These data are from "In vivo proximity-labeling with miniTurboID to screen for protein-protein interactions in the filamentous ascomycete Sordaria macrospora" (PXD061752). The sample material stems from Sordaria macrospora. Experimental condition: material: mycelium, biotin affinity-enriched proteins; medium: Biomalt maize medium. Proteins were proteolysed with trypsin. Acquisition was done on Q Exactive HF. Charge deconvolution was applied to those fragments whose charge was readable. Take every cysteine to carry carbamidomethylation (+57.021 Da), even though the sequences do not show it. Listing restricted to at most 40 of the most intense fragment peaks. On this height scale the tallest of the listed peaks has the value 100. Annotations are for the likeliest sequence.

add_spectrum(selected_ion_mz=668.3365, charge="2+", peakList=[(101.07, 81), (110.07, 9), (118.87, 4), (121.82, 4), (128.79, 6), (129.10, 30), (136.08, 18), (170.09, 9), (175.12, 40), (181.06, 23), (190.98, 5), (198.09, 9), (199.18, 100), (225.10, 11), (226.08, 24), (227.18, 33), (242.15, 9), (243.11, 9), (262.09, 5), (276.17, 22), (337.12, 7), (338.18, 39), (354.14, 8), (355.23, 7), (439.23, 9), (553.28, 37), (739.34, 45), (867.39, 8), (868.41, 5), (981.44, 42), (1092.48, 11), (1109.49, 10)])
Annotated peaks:
| m/z | ion |
|---|---|
| 175.12 | y1 +R |
| 276.17 | y2 +T |
| 439.23 | y3 +Y |
| 553.28 | y4 +N |
| 739.34 | y6 +AD |
| 867.39 | y7 +Q |
| 981.44 | y8 +N |
| 1109.49 | y9 +Q |
| 227.18 | b2 +LL |
| 355.23 | b3 +Q |
| 1092.48 | y9-NH3 |
| 199.18 | a2 |
| 242.15 | int LQ |
| 243.11 | int QN |
| 101.07 | imm(Q) |
| 136.08 | imm(Y) |
Putative peptide: LLQNQADNYTR, probability 0.99
Elemental formula: C56H90N18O20; Monoisotopic mass: 1334.6579 Da; Backbone bonds with an ion: 8 of 10; From protein: Senescence domain-containing protein (SMACR_00747, A0A8S8ZV82); Residues: 290-300; Neutral mass: 1334.658 Da